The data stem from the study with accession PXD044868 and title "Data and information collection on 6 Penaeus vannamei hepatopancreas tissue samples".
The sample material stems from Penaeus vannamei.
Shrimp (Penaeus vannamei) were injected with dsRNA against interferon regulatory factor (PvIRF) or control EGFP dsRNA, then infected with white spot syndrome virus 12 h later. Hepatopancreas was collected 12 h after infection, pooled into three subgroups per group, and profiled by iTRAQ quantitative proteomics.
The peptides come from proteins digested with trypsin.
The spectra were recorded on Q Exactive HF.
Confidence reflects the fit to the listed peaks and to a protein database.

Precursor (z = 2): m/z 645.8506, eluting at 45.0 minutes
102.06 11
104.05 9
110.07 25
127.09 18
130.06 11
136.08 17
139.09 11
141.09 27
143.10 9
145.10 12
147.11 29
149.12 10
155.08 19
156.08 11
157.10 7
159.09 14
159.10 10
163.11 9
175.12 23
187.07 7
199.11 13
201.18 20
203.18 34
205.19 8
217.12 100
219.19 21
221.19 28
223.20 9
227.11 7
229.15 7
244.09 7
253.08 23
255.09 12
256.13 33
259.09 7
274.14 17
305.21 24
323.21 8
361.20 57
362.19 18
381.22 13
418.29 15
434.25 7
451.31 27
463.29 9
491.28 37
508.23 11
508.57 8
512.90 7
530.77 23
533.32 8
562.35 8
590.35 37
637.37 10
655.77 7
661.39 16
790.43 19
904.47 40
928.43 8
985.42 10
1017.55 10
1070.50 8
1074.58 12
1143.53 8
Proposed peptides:
1. (+304.21)-WVAENLGPT (0.99)
Elemental formula: C52[13C]7H91N14[15N]O17; Monoisotopic mass: 1289.6923 Da; Precursor mass error: -4.3 ppm; Bond coverage: 7 of 8; Cleavage: one end was not made by the enzyme; Residues the ladder does not order: P8-T9
Fragment assignments:
102.06 11 y1-H2O
104.05 9 none
110.07 25 none
127.09 18 none
130.06 11 none
136.08 17 none
139.09 11 none
141.09 27 none
143.10 9 none
145.10 12 none
147.11 29 none
149.12 10 none
155.08 19 none
156.08 11 none
157.10 7 none
159.09 14 imm W
159.10 10 none
163.11 9 none
175.12 23 none
187.07 7 none
199.11 13 y2-H2O
201.18 20 none
203.18 34 none
205.19 8 none
217.12 100 y2
219.19 21 none
221.19 28 none
223.20 9 none
227.11 7 none
229.15 7 none
244.09 7 none
253.08 23 none
255.09 12 none
256.13 33 y3-H2O
259.09 7 none
274.14 17 y3
305.21 24 intact tag
323.21 8 none
361.20 57 none
362.19 18 none
381.22 13 none
418.29 15 none
434.25 7 none
451.31 27 none
463.29 9 a1
491.28 37 b1
508.23 11 none
508.57 8 none
512.90 7 none
530.77 23 none
533.32 8 none
562.35 8 a2
590.35 37 b2
637.37 10 none
655.77 7 none
661.39 16 b3
790.43 19 b4
904.47 40 b5
928.43 8 none
985.42 10 none
1017.55 10 b6
1070.50 8 none
1074.58 12 b7
1143.53 8 none